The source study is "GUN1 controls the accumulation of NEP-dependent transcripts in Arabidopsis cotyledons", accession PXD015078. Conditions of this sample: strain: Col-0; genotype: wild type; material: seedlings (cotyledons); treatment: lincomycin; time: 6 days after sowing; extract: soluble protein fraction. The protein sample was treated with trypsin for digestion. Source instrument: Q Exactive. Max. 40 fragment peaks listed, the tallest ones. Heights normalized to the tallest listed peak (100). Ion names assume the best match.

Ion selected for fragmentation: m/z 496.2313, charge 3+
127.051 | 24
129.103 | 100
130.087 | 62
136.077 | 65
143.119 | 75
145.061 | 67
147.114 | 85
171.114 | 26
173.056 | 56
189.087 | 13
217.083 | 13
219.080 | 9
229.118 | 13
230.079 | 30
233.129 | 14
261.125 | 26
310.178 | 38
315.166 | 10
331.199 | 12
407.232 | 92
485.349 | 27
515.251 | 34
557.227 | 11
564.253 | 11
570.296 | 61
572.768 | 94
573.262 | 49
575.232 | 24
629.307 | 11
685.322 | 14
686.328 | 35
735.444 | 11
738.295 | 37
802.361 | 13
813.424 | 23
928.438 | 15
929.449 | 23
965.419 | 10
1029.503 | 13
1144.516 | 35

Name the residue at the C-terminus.
Lysine [K].

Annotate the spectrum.
mz,ion
147.11,y1
310.18,y2
407.23,y3
570.30,y4
685.32,y5
813.42,y6
928.44,y7
1029.50,y8
515.25,y8^2
1144.52,y9
572.77,y9^2
629.31,y10^2
686.33,y12^2
173.06,b2
230.08,b3
802.36,b8
129.10,y1-18
130.09,y1-17
564.25,y9-17^2
145.06,a2
143.12,int(GI-28)
171.11,int(GI)
189.09,int(DT-28)
217.08,int(DT)
229.12,int(ID)
233.13,int(YP-28)
261.13,int(YP)
136.08,imm Y

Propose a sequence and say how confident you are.
N(+0.98)GGIDTDKDYPYK
Confidence: secure, 99%

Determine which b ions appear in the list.
b2, b3 and b8.

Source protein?
Cysteine proteinase RD21A (RD21A, P43297), residues 215 to 227; it is shared, with other genes numbering 2.

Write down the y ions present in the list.
y1, y2, y3, y4, y5, y6, y7, y8, y9, y10 and y12.